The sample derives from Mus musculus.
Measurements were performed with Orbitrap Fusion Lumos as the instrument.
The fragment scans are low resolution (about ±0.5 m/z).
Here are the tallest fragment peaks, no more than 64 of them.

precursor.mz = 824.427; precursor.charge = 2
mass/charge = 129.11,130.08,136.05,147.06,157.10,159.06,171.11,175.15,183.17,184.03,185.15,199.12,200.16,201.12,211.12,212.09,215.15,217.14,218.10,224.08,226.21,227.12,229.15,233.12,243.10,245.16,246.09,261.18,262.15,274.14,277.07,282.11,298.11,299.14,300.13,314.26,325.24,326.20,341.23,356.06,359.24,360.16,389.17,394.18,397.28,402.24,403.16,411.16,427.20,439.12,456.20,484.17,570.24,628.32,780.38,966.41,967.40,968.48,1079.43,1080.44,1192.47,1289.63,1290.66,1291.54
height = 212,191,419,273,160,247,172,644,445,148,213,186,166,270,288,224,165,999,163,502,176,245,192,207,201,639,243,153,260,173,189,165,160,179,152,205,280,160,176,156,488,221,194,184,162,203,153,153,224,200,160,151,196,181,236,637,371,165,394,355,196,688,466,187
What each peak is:
157.10,y1-H2O+
159.06,immonium W
175.15,y1+
185.15,a2+
341.23,b3+
359.24,y3+
456.20,y4+
570.24,y5+
1192.47,b9+
1289.63,b10+
1290.66,b10+ isotope
Top candidate: [Acetyl]-AVKS[Phospho]RIDWNPAIR
Posterior probability: 75%
Alternative assignments: none of these, 25%
Measured neutral mass: 1646.839 Da